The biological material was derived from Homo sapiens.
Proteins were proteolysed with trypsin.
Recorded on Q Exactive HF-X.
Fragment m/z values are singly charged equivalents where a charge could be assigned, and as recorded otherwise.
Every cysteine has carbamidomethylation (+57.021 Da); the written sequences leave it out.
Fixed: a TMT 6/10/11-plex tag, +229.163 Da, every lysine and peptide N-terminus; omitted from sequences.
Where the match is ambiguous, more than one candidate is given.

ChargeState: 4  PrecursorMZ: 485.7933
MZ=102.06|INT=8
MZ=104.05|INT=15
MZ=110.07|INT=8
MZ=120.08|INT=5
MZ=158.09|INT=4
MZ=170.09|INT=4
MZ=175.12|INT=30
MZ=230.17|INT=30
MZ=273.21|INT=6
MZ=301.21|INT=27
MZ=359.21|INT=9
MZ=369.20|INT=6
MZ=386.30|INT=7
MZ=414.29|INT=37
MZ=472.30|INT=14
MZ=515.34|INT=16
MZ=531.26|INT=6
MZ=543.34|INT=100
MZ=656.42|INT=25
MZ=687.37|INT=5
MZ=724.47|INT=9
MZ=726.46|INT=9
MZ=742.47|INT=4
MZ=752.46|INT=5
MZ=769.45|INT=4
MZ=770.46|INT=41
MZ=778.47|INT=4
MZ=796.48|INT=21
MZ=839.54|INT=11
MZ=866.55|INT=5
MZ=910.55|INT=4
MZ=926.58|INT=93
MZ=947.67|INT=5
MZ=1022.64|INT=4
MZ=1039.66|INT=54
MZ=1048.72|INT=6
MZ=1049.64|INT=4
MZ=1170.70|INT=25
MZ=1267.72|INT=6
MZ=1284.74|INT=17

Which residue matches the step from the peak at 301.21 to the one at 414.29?
The gap comes to 113.08. The residue that fits is leucine or isoleucine (L/I), residue mass 113.08.

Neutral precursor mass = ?
M = (m/z − 1.00728) × 4 = 1939.144 Da.

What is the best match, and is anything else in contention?
ALELNMLSLKGHR [near certain, 99%]

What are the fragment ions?
102.06 E immonium, 104.05 M immonium, 110.07 H immonium, 158.09 y1-NH3+, 175.12 y1+, 230.17 whole tag, 273.21 a1+, 301.21 b1+, 369.20 y3+, 386.30 a2+, 414.29 b2+, 515.34 a3+, 543.34 b3+, 656.42 b4+, 726.46 y4+, 742.47 a5+, 770.46 b5+, 839.54 y5+, 926.58 y6+, 1022.64 y7-NH3+, 1039.66 y7+, 1170.70 y8+, 1267.72 y9-NH3+, 1284.74 y9+

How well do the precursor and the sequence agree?
Referenced to the computed m/z of 485.7933, the error is -0.1 ppm.

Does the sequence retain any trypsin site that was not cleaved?
1; cleavage was missed after K10.

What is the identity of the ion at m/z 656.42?
Ion: b4+. m/z: 656.42. Corresponds to the first 4 residues (ALEL), charge 1+.

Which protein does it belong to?
Phosphoserine aminotransferase (PSAT1, Q9Y617), residues 324 to 336.